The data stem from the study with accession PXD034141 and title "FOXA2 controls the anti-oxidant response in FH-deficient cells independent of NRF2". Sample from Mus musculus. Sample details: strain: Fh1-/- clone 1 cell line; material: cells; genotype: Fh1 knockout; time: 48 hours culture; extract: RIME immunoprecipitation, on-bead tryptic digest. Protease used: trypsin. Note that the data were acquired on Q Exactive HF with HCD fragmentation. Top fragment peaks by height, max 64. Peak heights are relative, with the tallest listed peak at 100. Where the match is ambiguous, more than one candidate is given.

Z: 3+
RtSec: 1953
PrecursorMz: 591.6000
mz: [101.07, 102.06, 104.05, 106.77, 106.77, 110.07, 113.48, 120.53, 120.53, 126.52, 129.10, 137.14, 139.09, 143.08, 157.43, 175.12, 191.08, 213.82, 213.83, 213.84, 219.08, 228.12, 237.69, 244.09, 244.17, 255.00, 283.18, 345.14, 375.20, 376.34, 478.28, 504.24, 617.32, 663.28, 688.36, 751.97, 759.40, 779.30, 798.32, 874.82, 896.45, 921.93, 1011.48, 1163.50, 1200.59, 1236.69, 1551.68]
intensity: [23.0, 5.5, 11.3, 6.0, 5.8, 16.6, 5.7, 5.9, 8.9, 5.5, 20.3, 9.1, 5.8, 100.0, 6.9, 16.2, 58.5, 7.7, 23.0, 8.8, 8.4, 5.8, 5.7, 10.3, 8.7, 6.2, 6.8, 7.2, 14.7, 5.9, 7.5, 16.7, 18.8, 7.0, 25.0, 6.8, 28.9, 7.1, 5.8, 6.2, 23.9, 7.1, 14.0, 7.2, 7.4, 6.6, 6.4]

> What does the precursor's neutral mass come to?
It is 1771.778 Da, since (m/z − 1.00728) × 3 gives that value.

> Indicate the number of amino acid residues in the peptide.
Peptide length = 16 residues.

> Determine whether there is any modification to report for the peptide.
None to report.

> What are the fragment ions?
175.12 is y1 +R | 375.20 is y3 +AE | 504.24 is y4 +E | 617.32 is y5 +L | 688.36 is y6 +A | 759.40 is y7 +A | 896.45 is y8 +H | 1011.48 is y9 +D | 219.08 is b2 +SM | 191.08 is a2 | 345.14 is int(TQD) | 101.07 is Q immonium | 102.06 is E immonium | 104.05 is M immonium | 110.07 is H immonium

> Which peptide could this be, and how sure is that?
SMQDATQDHAALEAER
Match confidence: high

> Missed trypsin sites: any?
Zero missed sites.

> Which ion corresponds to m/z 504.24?
The peak at m/z 504.24 is the ion y4, which here means the last 4 residues (EAER), charge 1+.

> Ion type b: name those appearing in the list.
b2.

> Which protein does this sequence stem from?
Cingulin (Cgn, P59242), residues 520 to 535.